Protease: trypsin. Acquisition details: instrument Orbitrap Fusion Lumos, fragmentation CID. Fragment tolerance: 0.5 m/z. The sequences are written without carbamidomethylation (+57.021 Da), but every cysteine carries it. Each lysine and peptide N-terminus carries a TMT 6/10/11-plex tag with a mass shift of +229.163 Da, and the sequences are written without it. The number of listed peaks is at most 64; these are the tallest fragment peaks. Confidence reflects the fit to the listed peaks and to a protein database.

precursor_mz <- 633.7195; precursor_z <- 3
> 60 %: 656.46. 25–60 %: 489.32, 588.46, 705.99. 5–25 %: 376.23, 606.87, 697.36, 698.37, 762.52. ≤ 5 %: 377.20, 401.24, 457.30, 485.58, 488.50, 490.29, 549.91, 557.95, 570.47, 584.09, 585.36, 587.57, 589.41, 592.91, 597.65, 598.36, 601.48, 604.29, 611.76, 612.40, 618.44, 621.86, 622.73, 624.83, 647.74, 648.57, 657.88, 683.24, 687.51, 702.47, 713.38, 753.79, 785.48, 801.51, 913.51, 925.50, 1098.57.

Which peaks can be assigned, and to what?
376.23,y(1)
489.32,y(2)
588.46,y(3)
687.51,y(4)
601.48,y(9)++
457.30,b(2)
606.87,b(9)++
656.46,b(10)++
705.99,b(11)++
697.36,b(11)-H2O++ or b(11)-NH3++
762.52,b(12)++ or y(12)-H2O++
377.20,y(1) isotope
490.29,y(2) isotope
589.41,y(3) isotope

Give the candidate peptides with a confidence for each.
QVQLSQGQNVVIK
Chance of being right: 99%